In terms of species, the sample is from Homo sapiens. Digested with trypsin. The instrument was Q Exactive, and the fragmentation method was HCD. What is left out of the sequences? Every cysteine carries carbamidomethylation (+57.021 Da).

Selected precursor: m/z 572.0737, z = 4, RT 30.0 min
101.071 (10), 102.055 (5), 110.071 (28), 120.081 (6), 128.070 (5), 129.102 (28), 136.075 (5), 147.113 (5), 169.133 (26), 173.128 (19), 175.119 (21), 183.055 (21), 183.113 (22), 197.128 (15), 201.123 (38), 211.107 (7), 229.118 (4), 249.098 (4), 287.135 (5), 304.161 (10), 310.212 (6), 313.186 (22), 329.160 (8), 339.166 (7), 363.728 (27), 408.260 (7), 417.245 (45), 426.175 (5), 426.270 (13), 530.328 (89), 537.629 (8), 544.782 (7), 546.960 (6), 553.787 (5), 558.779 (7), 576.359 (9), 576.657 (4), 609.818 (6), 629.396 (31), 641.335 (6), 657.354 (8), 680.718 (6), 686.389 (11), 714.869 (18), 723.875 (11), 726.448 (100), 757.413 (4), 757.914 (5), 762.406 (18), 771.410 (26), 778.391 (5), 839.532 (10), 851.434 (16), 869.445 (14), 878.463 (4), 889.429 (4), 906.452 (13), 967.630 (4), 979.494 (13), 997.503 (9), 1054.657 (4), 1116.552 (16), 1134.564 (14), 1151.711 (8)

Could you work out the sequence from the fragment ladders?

Precursor neutral mass is 2284.266 Da (m/z 572.0737, charge state 4+).

From a start of water plus a proton (19.018), the y ions read from the C-terminal end:
y1 175.119: +156.101 = R
y2 304.161: +129.042 = E
y3 417.245: +113.084 = L/I
y4 530.328: +113.083 = L/I
y5 629.396: +99.068 = V
y6 726.448: +97.052 = P
y7 839.532: +113.084 = L/I
y8 967.630: +128.098 = K
y9 1054.657: +87.027 = S
y10 1151.711: +97.054 = P
Mass difference, last y ion to MH+: 1133.56 = a gap that this step does not resolve

From a start of one proton (1.007), the b ions read from the N-terminal end:
b2 229.118: +228.111 = a gap that may be D + L/I, or E + V, or M + P (this step gives no order)
b ion 869.445: +640.327 = a gap that this step does not resolve
b ion 997.503: +128.058 = Q
b ion 1134.564: +137.061 = H

These singly charged ions give only part of the sequence: [228.111 Da][640.327 Da]QHPSKLPVLLER. Any L could be I.

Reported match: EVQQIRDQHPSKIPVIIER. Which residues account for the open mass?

- EV: calculated 228.111, observed 228.111
- QQIRD: calculated 640.329, observed 640.327
Whole peptide: calculated 2284.265 Da, measured 2284.266.

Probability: 0.98
Annotated peaks: 101.071 [imm Q], 102.055 [a1], 110.071 [imm H], 169.133 [internal PV-CO], 175.119 [y1], 197.128 [internal PV], 201.123 [a2], 211.107 [b2-H2O], 229.118 [b2], 287.135 [y2-NH3], 304.161 [y2], 310.212 [internal IPV], 313.186 [internal PSK], 339.166 [b3-H2O], 363.728 [y6²⁺], 417.245 [y3], 426.270 [internal PSKI], 530.328 [y4], 558.779 [b9-H2O²⁺], 576.359 [y10²⁺], 629.396 [y5], 686.389 [y17³⁺], 714.869 [b12-H2O²⁺], 723.875 [b12²⁺], 726.448 [y6], 757.914 [y13-NH3²⁺], 771.410 [b13-H2O²⁺], 839.532 [y7], 851.434 [b7-H2O], 869.445 [b7], 967.630 [y8], 979.494 [b8-H2O], 997.503 [b8], 1054.657 [y9], 1116.552 [b9-H2O], 1134.564 [b9], 1151.711 [y10]